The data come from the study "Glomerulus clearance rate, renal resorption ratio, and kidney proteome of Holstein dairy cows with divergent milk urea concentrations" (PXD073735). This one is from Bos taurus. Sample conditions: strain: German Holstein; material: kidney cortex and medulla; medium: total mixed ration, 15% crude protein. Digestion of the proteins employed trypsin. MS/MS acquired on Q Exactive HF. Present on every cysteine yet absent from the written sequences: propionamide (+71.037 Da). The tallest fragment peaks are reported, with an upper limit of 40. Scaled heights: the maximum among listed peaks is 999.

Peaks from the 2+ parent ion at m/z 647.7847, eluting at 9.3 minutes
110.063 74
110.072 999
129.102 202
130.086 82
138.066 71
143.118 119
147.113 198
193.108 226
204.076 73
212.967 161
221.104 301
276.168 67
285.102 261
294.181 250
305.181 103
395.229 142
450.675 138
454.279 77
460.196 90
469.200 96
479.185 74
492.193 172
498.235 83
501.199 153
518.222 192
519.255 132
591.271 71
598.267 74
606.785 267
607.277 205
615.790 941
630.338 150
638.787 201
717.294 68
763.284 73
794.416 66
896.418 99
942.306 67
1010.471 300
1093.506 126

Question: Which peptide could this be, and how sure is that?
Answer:
1) HM[Oxidation]NGYGSHTFK (99%)

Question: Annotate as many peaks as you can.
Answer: imm. H (110.072); y(1)-H2O (129.102); y(1)-NH3 (130.086); y(1) (147.113); b(2)-CH4SO (221.104); b(2) (285.102); y(2) (294.181); y(3) (395.229); b(8)++ (450.675); b(9)-H2O++ (492.193); b(9)++ (501.199); prec-CH4SO++ (615.790); prec-H2O++ (638.787); b(7) (763.284); y(9) (1010.471); y(10)-CH4SO (1093.506)

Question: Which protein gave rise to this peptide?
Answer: Catalase (CAT, P00432), residues 211 to 221.

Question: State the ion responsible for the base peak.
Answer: m/z 110.072 is labelled imm. H, which refers to the immonium ion of histidine.

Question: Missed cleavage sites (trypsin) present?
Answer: Missed sites: 0.

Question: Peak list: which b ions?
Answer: b2, b7, b8 and b9.